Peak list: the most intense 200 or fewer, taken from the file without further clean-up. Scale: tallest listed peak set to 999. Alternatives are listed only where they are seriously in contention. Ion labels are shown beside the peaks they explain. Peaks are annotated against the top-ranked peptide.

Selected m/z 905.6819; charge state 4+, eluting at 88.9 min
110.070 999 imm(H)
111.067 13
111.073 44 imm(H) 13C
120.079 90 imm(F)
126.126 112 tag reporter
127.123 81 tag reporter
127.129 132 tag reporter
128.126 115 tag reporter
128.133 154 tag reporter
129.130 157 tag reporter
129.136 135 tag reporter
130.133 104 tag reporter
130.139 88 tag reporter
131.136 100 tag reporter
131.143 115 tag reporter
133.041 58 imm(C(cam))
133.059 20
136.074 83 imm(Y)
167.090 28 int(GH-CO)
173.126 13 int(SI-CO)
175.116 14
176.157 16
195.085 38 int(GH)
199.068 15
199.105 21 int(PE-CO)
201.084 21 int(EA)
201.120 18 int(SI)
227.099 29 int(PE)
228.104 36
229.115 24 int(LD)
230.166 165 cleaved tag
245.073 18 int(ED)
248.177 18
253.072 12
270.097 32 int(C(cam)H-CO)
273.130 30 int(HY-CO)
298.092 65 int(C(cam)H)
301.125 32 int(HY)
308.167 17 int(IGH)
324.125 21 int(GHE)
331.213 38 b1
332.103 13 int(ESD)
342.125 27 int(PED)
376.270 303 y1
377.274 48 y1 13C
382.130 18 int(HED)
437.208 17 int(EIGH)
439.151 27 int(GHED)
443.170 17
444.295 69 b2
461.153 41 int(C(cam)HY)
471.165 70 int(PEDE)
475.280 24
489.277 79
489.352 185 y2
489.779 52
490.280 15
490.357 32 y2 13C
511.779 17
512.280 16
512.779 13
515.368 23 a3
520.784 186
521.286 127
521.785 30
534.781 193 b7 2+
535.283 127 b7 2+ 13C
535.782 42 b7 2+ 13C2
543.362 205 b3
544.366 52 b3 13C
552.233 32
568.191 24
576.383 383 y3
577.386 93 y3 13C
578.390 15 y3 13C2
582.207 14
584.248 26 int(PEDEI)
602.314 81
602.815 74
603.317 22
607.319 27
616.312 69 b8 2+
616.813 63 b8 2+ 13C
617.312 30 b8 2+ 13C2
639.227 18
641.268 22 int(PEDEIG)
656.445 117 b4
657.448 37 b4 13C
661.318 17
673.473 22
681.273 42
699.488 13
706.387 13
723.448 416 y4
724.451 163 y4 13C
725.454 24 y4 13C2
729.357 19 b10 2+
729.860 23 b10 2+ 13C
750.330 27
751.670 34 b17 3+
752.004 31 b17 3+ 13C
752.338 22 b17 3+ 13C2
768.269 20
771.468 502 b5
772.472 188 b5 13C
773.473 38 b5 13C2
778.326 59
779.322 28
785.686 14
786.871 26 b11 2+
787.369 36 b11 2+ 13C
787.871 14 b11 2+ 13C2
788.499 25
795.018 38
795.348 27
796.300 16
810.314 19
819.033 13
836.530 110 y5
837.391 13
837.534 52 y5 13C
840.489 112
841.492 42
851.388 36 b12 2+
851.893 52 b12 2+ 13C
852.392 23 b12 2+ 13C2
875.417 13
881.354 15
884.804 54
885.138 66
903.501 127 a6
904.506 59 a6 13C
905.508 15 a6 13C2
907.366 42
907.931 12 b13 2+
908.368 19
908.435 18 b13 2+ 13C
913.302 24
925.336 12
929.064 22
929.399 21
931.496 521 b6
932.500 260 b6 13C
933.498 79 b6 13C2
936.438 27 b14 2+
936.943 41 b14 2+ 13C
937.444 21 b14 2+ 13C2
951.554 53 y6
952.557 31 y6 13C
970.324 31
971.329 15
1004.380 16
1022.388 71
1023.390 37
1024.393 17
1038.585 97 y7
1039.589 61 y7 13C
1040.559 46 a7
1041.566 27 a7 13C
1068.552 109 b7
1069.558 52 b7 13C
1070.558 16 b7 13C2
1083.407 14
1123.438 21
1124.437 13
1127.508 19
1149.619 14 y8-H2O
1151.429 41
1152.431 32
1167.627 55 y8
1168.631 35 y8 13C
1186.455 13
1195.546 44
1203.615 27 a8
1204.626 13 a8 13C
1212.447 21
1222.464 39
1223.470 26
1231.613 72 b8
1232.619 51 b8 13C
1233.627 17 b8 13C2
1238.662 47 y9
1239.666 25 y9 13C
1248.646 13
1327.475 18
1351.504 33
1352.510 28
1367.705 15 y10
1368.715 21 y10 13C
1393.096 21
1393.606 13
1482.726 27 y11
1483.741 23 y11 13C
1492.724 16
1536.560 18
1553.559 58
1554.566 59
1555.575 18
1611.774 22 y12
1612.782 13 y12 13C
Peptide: (tmt)-TLVLDC(cam)HYPEDEIGHEDEAESDIFSIK(tmt)
Assignment confidence: 99%
Chemical formula: C153[13C]8H245N35[15N]2O55S
Error: -12.6 ppm
Matched intensity: 78%
Protein: Complement component 1 Q subcomponent-binding protein, mitochondrial (C1qbp, O35658)
Protein's organism: Mus musculus
Neutral mass: 3618.698 Da

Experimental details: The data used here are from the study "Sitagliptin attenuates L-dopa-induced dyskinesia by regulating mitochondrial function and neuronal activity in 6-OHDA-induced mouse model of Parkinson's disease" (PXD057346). The sample originates from Mus musculus. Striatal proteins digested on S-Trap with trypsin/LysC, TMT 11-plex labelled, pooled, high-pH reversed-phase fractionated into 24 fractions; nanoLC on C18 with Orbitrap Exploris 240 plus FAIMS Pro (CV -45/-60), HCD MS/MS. Conditions of this sample: run type: fraction series; material: striatum; mixed conditions: vehicle + L-dopa and sitagliptin + L-dopa; fraction: fraction 11. Digestion enzyme: trypsin. Peptides were fragmented with HCD and the spectra were recorded on Orbitrap Exploris 240.